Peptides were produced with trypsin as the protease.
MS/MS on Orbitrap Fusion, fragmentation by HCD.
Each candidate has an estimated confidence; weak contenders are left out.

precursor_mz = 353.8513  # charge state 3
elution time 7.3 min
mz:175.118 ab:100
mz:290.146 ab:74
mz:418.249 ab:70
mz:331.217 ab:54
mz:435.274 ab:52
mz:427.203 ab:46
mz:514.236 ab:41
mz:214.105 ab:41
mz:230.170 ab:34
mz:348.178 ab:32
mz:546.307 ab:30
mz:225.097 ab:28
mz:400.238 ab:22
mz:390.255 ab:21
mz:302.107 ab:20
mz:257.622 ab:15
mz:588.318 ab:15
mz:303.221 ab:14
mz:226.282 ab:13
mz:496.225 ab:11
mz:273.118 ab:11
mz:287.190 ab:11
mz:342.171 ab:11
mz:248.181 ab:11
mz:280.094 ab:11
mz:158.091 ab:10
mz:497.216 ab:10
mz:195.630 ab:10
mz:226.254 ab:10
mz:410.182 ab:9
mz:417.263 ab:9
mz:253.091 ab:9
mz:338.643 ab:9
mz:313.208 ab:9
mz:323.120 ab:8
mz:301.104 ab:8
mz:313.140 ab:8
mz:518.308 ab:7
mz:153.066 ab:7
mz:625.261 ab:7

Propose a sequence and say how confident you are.
[TMT6plex]-TSQSHDR
Posterior probability: 99%

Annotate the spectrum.
175.12 y1; 290.15 y2; 427.20 y3; 214.11 y3++; 514.24 y4; 257.62 y4++; 331.22 b1; 418.25 b2; 546.31 b3; 158.09 y1-NH3; 273.12 y2-NH3; 410.18 y3-NH3; 496.23 y4-H2O; 625.26 y5-NH3; 313.14 y5-NH3++; 400.24 b2-H2O; 303.22 a1; 390.26 a2; 518.31 a3; 348.18 parent-NH3+++; 225.10 int. SH; 253.09 int. HD; 230.17 cleaved tag

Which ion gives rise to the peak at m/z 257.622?
m/z 257.622 is assigned as y4++, that is, the last 4 residues (SHDR), charge 2+.